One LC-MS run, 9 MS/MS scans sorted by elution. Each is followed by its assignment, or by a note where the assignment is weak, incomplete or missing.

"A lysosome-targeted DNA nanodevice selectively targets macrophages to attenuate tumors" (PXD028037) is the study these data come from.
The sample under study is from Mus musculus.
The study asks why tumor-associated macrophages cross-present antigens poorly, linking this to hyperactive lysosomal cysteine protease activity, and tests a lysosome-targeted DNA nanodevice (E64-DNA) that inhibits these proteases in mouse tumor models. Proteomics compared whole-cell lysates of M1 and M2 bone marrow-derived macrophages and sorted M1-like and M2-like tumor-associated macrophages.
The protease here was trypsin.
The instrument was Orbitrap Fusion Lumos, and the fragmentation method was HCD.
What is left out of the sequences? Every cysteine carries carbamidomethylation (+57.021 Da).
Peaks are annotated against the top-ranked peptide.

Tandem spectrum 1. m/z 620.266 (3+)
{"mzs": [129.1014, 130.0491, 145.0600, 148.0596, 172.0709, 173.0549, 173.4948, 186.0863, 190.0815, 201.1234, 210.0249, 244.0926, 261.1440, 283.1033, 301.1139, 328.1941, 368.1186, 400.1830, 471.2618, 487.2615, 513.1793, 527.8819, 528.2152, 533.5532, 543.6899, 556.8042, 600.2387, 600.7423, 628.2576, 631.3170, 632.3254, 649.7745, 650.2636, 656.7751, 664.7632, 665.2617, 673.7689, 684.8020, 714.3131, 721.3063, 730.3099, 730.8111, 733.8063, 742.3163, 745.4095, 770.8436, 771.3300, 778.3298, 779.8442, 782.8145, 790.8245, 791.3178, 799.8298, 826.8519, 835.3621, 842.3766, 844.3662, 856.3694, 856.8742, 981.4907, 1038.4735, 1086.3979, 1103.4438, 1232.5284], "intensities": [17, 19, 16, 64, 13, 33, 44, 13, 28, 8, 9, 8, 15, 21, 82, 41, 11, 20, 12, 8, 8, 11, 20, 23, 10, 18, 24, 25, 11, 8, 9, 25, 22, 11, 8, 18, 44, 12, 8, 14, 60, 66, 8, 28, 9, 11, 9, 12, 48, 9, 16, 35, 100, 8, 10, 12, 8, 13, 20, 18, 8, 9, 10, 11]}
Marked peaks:
y1 +E	148.06
y2 +L	261.14
y5 +HDD	628.26
y11^2	673.77
y12^2 +I	730.31
y13^2 +V	779.84
b2 +DG	173.05
b3 +Q	301.11
b4 +V	400.18
b7 +INE[+21.9819]	778.33
b12^2	684.80
b13^2 +D	742.32
b14^2 +D	799.83
b15^2 +L	856.37
y1-H2O	130.05
y11-H2O^2	664.76
y11-NH3^2	665.26
y12-H2O^2	721.31
y13-H2O^2	770.84
y13-NH3^2	771.33
y14-NH3^2	835.36
b3-H2O	283.10
b13-NH3^2	733.81
b14-H2O^2	790.82
b14-NH3^2	791.32
a2	145.06
GQ internal	186.09
HDD internal	368.12
y12^2 13C	730.81
b15^2 13C	856.87
Candidate: DGQVINETSQHHDDLE, carrying a sodium ion in place of a proton (+21.982 Da) at an undetermined site (0.90)

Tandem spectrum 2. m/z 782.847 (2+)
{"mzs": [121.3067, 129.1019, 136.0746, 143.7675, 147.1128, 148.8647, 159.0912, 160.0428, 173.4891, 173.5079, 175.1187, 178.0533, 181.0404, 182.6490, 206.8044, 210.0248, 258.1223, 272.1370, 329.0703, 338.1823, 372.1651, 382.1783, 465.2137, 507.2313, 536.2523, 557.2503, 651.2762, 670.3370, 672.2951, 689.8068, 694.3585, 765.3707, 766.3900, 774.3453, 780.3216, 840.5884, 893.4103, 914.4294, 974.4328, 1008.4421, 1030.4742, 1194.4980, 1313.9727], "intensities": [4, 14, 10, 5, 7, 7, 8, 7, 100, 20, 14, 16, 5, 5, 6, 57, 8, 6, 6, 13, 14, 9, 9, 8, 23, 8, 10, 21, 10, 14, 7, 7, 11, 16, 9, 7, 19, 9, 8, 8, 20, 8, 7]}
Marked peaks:
y1 +K	147.11
y4 +GCT	465.21
y5 +A	536.25
y6 +N[+0.9840]	651.28
y7 +E	780.32
y8 +L	893.41
y9 +H	1030.47
y12^2 +ANY	689.81
b2 +WA	258.12
b3 +N	372.17
b5 +YH	672.30
b7 +LE	914.43
y1-H2O	129.10
y9-NH3^2	507.23
precursor-NH3^2	774.35
imm Y	136.07
imm W	159.09
Candidate: WANYHLEN[+0.9840]AGCTK (0.99)
Monoisotopic mass: 1563.6776 Da
Explained intensity: 35%
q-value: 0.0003
Residues whose order the peaks leave open: G10-T12

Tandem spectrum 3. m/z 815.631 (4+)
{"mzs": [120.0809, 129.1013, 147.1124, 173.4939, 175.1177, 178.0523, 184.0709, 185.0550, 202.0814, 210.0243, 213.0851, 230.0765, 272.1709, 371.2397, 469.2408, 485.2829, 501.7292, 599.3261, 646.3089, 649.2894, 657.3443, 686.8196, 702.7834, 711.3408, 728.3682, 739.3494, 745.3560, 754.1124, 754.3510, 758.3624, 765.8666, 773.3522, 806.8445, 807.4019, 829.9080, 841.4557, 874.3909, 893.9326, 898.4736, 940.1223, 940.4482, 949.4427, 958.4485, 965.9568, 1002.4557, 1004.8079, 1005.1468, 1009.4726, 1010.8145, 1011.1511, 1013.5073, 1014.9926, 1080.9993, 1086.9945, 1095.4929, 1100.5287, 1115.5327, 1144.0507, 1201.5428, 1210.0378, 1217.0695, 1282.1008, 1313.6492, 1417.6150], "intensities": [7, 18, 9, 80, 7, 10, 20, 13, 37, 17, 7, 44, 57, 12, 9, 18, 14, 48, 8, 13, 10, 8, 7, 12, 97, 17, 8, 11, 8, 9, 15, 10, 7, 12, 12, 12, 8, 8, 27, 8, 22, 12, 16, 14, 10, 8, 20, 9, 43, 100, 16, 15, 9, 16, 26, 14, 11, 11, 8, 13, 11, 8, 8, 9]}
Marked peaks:
y1 +R	175.12
y2 +P	272.17
y3 +V	371.24
y4 +N	485.28
y5 +N	599.33
y6 +E	728.37
y7 +I	841.46
y8 +G	898.47
y9 +N[+0.9840]	1013.51
y10 +S	1100.53
y13 +SDD	1417.62
y14^2 +K	773.35
y15^2 +L	829.91
y16^2 +Q	893.93
y17^2 +E	958.45
y18^2 +I	1014.99
y21^2 +FEQ	1217.07
y25^3	940.12
y27^3 +PD	1010.81
y27^4	758.36
b2 +ND	230.08
b22^2	1210.04
y6-NH3	711.34
y17-H2O^2	949.44
a2	202.08
DP internal	213.09
PDAGK internal	469.24
imm F	120.08
y25^3 13C	940.45
y27^3 13C	1011.15
Candidate: NDPDAGKEFEQIEQLKSDDSN[+0.9840]GIENNVPR (0.98)
Monoisotopic mass: 3258.4913 Da
Explained intensity: 60%
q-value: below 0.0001
Residues whose order the peaks leave open: N1-D2, P3-D4, A5-E8, F9-Q11, S17-D19

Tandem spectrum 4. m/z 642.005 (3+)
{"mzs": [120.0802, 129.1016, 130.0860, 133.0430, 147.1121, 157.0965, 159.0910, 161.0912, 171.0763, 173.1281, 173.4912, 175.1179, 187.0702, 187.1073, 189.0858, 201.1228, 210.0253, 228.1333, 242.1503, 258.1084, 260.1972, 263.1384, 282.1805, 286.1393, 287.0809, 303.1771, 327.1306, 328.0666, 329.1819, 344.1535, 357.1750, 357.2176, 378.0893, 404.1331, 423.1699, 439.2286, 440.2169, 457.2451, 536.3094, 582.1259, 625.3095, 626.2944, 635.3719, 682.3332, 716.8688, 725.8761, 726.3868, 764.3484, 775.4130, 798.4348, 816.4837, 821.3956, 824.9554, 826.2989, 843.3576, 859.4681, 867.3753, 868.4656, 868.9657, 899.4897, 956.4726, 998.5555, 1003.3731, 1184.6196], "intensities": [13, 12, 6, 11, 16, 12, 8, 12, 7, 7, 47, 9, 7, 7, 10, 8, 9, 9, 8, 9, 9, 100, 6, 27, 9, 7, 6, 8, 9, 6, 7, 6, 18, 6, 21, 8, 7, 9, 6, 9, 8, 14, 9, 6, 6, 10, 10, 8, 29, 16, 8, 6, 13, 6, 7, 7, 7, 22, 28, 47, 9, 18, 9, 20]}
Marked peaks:
y1 +K	147.11
y2 +I	260.20
y7	816.48
y13^2	725.88
y14^2 +V	775.41
y15^2 +V	824.96
y16^2 +S	868.47
b2 +ST	189.09
b9	867.38
y1-H2O	129.10
y1-NH3	130.09
y13-H2O^2	716.87
y16-H2O^2	859.47
b2-H2O	171.08
b3-H2O	258.11
b4-H2O	357.18
a2	161.09
GGI internal	228.13
QTV internal	329.18
y16^2 13C	868.97
Candidate: STSVVEQGGIQTVDQLIK with a sodium ion in place of a proton (+21.982 Da); the site is not settled (0.40)

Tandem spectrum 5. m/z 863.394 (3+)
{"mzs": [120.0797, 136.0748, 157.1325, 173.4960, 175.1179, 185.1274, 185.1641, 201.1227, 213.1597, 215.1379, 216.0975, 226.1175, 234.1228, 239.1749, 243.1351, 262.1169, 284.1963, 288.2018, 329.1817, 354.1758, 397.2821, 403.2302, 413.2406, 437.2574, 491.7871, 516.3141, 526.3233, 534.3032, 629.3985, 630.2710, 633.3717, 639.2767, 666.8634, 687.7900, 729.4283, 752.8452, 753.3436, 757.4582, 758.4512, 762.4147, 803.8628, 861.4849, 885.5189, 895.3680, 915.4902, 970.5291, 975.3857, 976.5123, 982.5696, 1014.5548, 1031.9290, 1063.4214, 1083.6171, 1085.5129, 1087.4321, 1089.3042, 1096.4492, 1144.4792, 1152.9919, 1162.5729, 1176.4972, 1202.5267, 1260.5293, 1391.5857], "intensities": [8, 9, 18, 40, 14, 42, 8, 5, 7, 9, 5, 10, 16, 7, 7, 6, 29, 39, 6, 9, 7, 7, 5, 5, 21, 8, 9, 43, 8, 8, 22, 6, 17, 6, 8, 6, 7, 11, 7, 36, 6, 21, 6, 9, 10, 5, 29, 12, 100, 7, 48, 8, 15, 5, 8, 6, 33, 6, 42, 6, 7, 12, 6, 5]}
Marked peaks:
y1 +R	175.12
y4 +PYV	534.30
y5 +V	633.37
y6 +E	762.41
y7 +V	861.48
y8 +D	976.51
y10 +GE	1162.57
y15^2	895.37
y16^2 +C	975.39
y17^2 +L	1031.93
y18^2 +E	1096.45
y19^2 +L	1152.99
y20^2 +V	1202.53
b2 +AL	185.13
b3 +V	284.20
b4 +L	397.28
b5 +E	526.32
y18-H2O^2	1087.43
y19-NH3^2	1144.48
a2	157.13
LV-CO internal	185.16
LV internal	213.16
LE-CO internal	215.14
LE internal	243.14
imm Y	136.07
Candidate: ALVLELCCNDESGEDVEVPYVR with a sodium ion in place of a proton (+21.982 Da); the site is not settled (0.90)

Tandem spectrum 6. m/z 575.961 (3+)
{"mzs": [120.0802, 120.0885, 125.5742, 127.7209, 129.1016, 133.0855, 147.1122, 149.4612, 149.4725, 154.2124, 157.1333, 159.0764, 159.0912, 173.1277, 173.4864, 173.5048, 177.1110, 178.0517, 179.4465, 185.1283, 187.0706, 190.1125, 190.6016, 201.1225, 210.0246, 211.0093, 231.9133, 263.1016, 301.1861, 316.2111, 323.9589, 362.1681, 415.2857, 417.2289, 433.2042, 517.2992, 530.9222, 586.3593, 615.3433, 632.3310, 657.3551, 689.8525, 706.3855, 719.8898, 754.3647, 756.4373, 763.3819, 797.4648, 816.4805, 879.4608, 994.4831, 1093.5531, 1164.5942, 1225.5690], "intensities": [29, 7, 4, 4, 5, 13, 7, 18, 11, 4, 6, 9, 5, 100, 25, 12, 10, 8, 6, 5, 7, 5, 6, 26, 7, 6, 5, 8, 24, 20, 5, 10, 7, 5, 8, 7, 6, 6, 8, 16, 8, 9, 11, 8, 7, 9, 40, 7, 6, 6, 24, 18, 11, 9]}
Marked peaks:
y1 +K	147.11
y3 +PG	301.19
y6 +SLN	615.34
y8 +E[+21.9819]L	879.46
y9 +D	994.48
y10 +V	1093.55
y11 +A	1164.59
y12^2 +V	632.33
y13^2 +D	689.85
y14^2 +F	763.38
b2 +TV	201.12
y1-H2O	129.10
y14-H2O^2	754.36
a2	173.13
FD internal	263.10
imm F	120.08
Candidate: TVFDVAVDELSLNPGK with a sodium ion in place of a proton (+21.982 Da) (unlocalised) (0.90)

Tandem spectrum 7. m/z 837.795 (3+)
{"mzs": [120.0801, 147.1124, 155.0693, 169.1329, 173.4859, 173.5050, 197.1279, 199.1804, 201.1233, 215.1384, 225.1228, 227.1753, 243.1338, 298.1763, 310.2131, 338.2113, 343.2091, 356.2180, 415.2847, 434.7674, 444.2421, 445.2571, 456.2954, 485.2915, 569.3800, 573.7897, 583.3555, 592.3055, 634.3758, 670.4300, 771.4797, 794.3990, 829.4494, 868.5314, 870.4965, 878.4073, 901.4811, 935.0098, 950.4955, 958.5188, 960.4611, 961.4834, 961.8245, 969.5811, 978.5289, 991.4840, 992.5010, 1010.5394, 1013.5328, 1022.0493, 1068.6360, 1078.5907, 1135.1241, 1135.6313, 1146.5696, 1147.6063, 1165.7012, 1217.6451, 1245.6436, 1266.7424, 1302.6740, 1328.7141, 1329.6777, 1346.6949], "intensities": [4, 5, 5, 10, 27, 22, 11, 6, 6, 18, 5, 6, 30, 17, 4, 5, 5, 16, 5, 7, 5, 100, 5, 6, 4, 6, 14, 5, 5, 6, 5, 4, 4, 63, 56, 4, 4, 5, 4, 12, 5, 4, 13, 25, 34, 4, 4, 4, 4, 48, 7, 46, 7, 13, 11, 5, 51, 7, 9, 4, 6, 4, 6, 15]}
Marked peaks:
y3 +APR	343.21
y4 +I	456.30
y5 +L	569.38
y6 +T	670.43
y7 +T	771.48
y8 +P	868.53
y8^2	434.77
y9 +T	969.58
y9^2	485.29
y10 +V	1068.64
y11 +P	1165.70
y11^2	583.36
y12 +T	1266.74
y18^2	935.01
y19^2 +S	978.53
y20^2 +S	1022.05
y21^2 +L	1078.59
y22^2 +I	1135.12
b2 +EL	243.13
b3 +I	356.22
b7	794.40
b11	1146.57
b12 +V	1245.64
b13 +T	1346.69
y20-NH3^2	1013.53
b2-H2O	225.12
b3-H2O	338.21
b9-H2O	960.46
a2	215.14
a12	1217.65
PV-CO internal	169.13
PV internal	197.13
LI-CO internal	199.18
LS internal	201.12
LI internal	227.18
VTP internal	298.18
y22^2 13C	1135.63
Candidate: ELILSSEPSPAVTPVTPTTLIAPR with a sodium ion in place of a proton (+21.982 Da); the site is not settled (0.90)

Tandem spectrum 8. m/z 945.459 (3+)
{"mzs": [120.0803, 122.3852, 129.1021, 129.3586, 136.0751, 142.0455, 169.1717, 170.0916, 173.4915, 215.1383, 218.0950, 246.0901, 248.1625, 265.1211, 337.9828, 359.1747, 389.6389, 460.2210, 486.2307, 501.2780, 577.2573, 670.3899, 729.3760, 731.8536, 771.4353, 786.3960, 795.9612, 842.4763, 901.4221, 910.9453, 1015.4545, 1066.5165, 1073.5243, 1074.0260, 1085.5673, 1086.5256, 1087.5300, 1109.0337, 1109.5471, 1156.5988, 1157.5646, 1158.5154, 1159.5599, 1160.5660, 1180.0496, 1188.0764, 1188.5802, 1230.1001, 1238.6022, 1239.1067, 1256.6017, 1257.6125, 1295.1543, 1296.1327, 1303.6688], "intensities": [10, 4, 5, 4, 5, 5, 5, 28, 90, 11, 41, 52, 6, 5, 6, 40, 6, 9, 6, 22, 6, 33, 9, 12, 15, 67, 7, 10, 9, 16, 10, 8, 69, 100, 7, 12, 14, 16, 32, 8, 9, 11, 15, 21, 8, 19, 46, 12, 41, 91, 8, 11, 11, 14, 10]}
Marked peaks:
y4	501.28
y6 +PM	729.38
y8 +DG	901.42
y9 +N	1015.45
y12 +VAA	1256.60
y20^2	1073.52
y21^2 +A	1109.03
y22^2 +T	1159.56
y23^2 +G	1188.08
y24^2 +T	1238.60
y25^2 +I	1295.15
b2 +NM	246.09
b3 +I	359.17
b4 +T	460.22
b8	786.40
y24-NH3^2	1230.10
a2	218.10
y20^2 13C	1074.03
y23^2 13C	1188.58
y24^2 13C	1239.11
y12 13C	1257.61
Candidate: NMITGTAPLDGCILVVAANDGPMPQTR plus a sodium ion in place of a proton (+21.982 Da), site not determined (0.40)

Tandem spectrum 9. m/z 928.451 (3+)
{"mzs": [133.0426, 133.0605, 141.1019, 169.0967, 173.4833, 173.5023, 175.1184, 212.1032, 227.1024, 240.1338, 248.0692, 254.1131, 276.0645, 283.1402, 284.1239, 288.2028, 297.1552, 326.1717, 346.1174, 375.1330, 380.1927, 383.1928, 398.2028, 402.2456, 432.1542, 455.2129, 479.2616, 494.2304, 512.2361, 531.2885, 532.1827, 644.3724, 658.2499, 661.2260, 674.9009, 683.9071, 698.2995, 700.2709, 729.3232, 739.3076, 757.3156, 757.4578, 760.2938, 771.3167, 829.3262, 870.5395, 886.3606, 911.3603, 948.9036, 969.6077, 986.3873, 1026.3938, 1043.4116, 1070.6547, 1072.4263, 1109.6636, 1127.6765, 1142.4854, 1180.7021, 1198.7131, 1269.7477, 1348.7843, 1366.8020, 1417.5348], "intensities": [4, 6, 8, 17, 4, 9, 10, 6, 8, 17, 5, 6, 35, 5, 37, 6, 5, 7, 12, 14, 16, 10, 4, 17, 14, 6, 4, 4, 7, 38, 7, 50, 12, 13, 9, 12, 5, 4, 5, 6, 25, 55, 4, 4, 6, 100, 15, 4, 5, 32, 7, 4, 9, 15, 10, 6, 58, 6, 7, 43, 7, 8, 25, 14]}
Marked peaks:
y1 +R	175.12
y2 +L	288.20
y3 +N	402.25
y4 +E	531.29
y5 +L	644.37
y6 +L	757.46
y7 +I	870.54
y8 +V	969.61
y9 +T	1070.65
y10 +G	1127.68
y11 +A	1198.71
y12 +A	1269.75
y13 +P	1366.80
y13^2	683.91
b2 +DC	276.06
b3 +V	375.13
b4 +G	432.15
b6 +PE	658.25
b7 +V	757.32
b8 +E	886.36
b10 +N[+0.9840]A	1072.43
b13 +CAN	1417.53
y10-H2O	1109.66
y11-H2O	1180.70
y13-H2O	1348.78
y13-H2O^2	674.90
b7-H2O	739.31
a2	248.07
a7	729.32
PA-CO internal	141.10
PA internal	169.10
NP internal	212.10
PE internal	227.10
PAA internal	240.13
ANP internal	283.14
GPE internal	284.12
PAAG internal	297.16
PEV internal	326.17
CAN internal	346.12
VGPE internal	383.19
PAAGT internal	398.20
PEVE internal	455.21
imm C(cam)	133.04
Candidate: DCVGPEVEN[+0.9840]ACANPAAGTVILLENLR (0.90); else DCVGPEVENACAN[+0.9840]PAAGTVILLENLR (0.05)
The doubt is over which residue is modified.
Monoisotopic mass: 2782.3266 Da
Explained intensity: 86%
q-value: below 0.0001
Residues whose order the peaks leave open: D1-C2, P5-E6, N9-A10, C11-N13